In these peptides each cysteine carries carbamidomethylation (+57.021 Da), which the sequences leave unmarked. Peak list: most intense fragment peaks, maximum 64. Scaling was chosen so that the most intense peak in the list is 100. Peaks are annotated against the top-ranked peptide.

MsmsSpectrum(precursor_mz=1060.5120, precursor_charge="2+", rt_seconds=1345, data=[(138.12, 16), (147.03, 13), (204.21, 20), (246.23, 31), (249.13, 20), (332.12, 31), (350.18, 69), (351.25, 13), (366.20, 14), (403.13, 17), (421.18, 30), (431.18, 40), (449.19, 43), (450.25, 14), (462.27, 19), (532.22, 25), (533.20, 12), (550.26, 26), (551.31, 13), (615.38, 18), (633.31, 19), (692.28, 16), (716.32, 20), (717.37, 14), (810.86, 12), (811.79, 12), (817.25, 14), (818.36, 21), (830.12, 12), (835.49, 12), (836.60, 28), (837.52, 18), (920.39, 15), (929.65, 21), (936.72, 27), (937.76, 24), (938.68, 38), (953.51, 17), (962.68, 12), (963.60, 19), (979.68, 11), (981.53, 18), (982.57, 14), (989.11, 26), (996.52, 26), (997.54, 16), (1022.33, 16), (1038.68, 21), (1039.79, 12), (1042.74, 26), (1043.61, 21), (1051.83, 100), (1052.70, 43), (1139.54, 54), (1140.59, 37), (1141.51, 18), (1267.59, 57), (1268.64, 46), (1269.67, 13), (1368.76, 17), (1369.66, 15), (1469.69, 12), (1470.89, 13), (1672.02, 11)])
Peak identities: 147.03 y1 +K | 246.23 y2 +V | 462.27 y4 +TD | 692.28 y6 +TE | 953.51 y8 +NF | 1139.54 y10 +GE | 1267.59 y11 +K | 1368.76 y12 +T | 1469.69 y13 +T | 836.60 y15²⁺ +TT | 936.72 y17²⁺ +TV | 249.13 b2 +(pyro)-QH | 350.18 b3 +T | 449.19 b4 +V | 550.26 b5 +T | 981.53 b9 | 1038.68 b10 +G | 830.12 b15²⁺ | 332.12 b3-H2O | 431.18 b4-H2O | 532.22 b5-H2O | 633.31 b6-H2O | 835.49 b8-H2O | 963.60 b9-H2O | 421.18 a4 | 1051.83 precursor-H2O²⁺ | 351.25 b3+i | 450.25 b4+i | 551.31 b5+i | 982.57 b9+i | 1039.79 b10+i | 1140.59 y10+i | 1268.64 y11+i | 1369.66 y12+i
Likeliest peptide: (pyro)-QHTVTTTTKGENFTETDVK (prob. 0.99)
Mods: cyclisation to pyroglutamate on the N-terminus | Elemental formula: C90H142N24O35 | Monoisotopic mass: 2119.0069 Da | Precursor mass error: +1.2 ppm | Bond coverage: 14 of 18 | From protein: Major prion protein (PRNP, P04156) | Order taken from the database: Q1-H2, N12-F13, T14-E15, T16-D17

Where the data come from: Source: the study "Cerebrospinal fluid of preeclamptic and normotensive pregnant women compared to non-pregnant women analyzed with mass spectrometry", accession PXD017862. This sample is of Homo sapiens origin. Sample details: material: cerebrospinal fluid. Digestion protease: trypsin. Spectra were recorded on Orbitrap Fusion Lumos using HCD fragmentation. Fragments were measured at unit resolution, so match them within 0.5 m/z.